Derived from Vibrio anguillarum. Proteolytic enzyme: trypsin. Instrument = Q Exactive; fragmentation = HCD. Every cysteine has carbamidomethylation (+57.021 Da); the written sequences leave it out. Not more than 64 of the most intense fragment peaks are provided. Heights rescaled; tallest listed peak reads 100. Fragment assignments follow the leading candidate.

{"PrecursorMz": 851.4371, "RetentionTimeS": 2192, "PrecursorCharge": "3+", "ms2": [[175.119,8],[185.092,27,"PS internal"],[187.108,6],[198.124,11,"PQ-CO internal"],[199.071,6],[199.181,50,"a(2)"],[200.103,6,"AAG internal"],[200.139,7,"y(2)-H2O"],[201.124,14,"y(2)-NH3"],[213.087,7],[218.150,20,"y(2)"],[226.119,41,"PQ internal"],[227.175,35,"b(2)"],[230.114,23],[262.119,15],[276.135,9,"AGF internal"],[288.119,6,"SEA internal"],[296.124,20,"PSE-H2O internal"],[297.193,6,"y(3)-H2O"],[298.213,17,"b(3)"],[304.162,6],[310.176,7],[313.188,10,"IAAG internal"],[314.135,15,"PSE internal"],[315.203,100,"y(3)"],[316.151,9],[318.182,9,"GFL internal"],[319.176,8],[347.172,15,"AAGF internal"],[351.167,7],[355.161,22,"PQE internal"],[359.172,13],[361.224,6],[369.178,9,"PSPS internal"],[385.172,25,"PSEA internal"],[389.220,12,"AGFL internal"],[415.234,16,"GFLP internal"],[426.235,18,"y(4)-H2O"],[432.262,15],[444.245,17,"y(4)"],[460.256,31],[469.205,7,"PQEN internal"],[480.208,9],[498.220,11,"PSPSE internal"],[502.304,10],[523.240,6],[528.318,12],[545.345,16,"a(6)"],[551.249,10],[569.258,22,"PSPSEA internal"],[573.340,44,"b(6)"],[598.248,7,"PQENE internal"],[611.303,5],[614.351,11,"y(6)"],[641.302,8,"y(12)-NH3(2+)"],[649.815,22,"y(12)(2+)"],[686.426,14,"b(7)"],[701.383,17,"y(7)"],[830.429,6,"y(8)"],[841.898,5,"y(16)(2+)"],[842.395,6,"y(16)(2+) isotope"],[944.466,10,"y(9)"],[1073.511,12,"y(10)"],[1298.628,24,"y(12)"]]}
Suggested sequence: LIAAGFLPSPSEAPQENESGIEPAK - 0.99
Mods: none | Elemental formula: C113H178N28O39 | Mass error: +3.5 ppm | Share of listed intensity explained: 78% | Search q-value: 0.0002 | Protein: RtxH (rtxH, B1NY99) | Stretches of unproven order: A4-F6, P8-S9, P10-A13, P14-Q15, G20-I21, A24-K25